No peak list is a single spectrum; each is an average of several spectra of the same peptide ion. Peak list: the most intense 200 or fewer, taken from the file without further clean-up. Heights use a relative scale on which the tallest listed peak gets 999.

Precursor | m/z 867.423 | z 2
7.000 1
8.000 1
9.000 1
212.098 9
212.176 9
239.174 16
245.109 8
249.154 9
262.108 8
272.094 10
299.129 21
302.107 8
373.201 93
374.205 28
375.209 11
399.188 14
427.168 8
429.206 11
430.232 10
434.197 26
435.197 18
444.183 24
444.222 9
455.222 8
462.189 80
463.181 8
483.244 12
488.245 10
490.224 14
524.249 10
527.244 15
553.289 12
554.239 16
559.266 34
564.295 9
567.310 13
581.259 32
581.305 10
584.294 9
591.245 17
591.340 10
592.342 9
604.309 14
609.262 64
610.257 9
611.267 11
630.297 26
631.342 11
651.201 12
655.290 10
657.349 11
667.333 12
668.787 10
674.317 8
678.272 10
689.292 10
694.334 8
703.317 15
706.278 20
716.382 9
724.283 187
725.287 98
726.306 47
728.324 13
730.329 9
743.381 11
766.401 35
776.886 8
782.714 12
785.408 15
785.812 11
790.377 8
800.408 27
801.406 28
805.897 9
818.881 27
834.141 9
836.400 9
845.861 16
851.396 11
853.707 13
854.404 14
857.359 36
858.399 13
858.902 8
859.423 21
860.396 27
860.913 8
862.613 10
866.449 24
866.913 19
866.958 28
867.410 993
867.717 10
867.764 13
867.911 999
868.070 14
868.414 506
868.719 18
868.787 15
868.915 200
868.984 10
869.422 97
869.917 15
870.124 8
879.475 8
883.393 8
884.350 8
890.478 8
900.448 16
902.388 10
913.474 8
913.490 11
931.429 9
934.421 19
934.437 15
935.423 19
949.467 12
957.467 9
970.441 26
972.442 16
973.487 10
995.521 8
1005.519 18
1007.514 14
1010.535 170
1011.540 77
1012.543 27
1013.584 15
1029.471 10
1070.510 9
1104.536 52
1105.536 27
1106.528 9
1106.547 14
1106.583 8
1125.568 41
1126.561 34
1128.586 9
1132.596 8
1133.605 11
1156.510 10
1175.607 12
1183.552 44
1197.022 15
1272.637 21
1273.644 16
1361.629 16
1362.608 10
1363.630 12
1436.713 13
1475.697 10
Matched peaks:
373.201 y3
488.245 y4
559.266 y5
630.297 y6
743.381 y7
800.408 y8
913.490 y9
1010.535 y10
1125.568 y11
1272.637 y12
790.377 y15++
818.881 y16++
212.098 b3
299.129 b4
462.189 b5
609.262 b6
724.283 b7
934.437 b9
1104.536 b11
1175.607 b12
1361.629 b14
444.183 b5-H2O
591.245 b6-H2O
706.278 b7-H2O
434.197 a5
581.259 a6
858.399 p-H2O++
867.410 p++
374.205 y3 M+1
375.209 y3 M+2
610.257 b6 M+1
725.287 b7 M+1
858.902 p-H2O++ M+1
867.911 p++ M+1
868.414 p++ M+2
868.915 p++ M+3
1011.540 y10 M+1
1012.543 y10 M+2
1105.536 b11 M+1
1106.528 b11 M+2
1106.547 b11 M+2
1126.561 y11 M+1
1273.644 y12 M+1
Proposed sequence: PGGSYFDPLGLAADPEK, probability 99%
Calculated mass: 1732.8308 Da
Backbone bonds with an ion: 14 of 16
Order taken from the database: P15-K17

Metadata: The biological source of the sample is Zea mays. For these spectra the fragmentation method was CID.